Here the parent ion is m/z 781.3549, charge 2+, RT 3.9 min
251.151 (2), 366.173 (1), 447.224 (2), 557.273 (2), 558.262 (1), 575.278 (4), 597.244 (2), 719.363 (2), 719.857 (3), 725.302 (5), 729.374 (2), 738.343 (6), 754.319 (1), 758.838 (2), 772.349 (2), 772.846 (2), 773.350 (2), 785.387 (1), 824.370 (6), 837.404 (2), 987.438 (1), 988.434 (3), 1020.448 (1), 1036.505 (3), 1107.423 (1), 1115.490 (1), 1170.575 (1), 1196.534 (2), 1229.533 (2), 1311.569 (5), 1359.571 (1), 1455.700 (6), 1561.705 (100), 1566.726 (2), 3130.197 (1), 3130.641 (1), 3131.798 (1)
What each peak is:
251.151,b2
366.173,b3
447.224,y3
557.273,y4-H2O
575.278,y4
597.244,b5
725.302,b6
738.343,y5
772.349,precursor-H2O++
772.846,precursor-NH3++
773.350,precursor-NH3++ isotope
824.370,b7
837.404,y6
987.438,b8
1036.505,y8
1115.490,b9
1196.534,y9
1229.533,b10
1311.569,y10
1561.705,precursor
Candidates:
#1 HIDC[+57.0215]AQVYQNE[+57.0215]K	0.70
Measured neutral mass: 1560.695 Da

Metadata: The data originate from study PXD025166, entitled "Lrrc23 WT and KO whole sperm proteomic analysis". organism=Mus musculus. Sample details: material: sperm; genotype: wild type; extract: urea lysate, trypsin digest. Proteolysis was carried out with trypsin. Spectra were acquired on timsTOF Pro.